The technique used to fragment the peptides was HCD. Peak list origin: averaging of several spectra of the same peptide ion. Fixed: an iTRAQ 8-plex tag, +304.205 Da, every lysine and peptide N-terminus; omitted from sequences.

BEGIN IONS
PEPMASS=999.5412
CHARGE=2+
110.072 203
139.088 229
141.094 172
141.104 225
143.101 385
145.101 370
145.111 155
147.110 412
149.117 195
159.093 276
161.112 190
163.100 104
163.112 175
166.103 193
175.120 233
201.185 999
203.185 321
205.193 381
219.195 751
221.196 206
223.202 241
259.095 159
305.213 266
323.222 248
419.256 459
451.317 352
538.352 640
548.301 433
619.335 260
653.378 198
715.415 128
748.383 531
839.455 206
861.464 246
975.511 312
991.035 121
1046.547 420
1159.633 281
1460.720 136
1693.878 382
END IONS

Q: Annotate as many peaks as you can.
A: 451.317 y(1) +K; 538.352 y(2) +S; 653.378 y(3) +D; 839.455 y(4) +W; 419.256 b(1) +N; 548.301 b(2) +E; 619.335 b(3) +A; 748.383 b(4) +E; 861.464 b(5) +L; 975.511 b(6) +N; 1046.547 b(7) +A; 1159.633 b(8) +L; 1460.720 b(10) +WD; 991.035 prec-17^2+; 159.093 immonium W; 305.213 cleaved tag

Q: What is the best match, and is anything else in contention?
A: NEAELNALWDSK
Assignment confidence: firm

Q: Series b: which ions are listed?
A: b1, b2, b3, b4, b5, b6, b7, b8 and b10.

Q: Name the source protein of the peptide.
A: Tail-specific protease (prc, P23865), residues 158 to 169.

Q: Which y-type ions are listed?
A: y1, y2, y3 and y4.

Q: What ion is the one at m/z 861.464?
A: The identity of the m/z 861.464 peak is b(5): the first 5 residues (NEAEL), charge 1+.